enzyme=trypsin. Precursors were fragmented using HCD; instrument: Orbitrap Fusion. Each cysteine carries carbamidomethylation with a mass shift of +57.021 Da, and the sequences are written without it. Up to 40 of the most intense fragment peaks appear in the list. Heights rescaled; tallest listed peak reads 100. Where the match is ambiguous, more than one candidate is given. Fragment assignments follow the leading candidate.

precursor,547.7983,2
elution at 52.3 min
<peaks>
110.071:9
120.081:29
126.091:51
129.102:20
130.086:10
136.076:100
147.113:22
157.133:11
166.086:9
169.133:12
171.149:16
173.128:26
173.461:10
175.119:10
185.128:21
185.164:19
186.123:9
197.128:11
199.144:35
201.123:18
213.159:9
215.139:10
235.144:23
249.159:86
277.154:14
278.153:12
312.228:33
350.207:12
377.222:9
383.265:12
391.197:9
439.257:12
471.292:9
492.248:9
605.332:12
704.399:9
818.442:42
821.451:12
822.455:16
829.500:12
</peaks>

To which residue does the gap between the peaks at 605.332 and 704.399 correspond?
Peak-to-peak difference 99.067; matches valine (V), residue mass 99.068.

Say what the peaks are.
[(147.113, "y1 +K"), (278.153, "y2 +M"), (377.222, "y3 +V"), (492.248, "y4 +D"), (605.332, "y5 +I"), (704.399, "y6 +V"), (818.442, "y7 +N"), (277.154, "b2 +YI"), (391.197, "b3 +N"), (129.102, "y1-H2O"), (130.086, "y1-NH3"), (249.159, "a2"), (185.164, "int VI-CO"), (213.159, "int VI"), (136.076, "Y immonium")]

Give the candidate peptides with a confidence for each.
1. YINVIDVMK | 99%

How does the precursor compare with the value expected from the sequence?
The deviation from the calculated m/z of 547.7994 is -1.9 ppm.

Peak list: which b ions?
b2 and b3.

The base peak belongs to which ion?
m/z 136.076 is Y immonium: the immonium ion of tyrosine.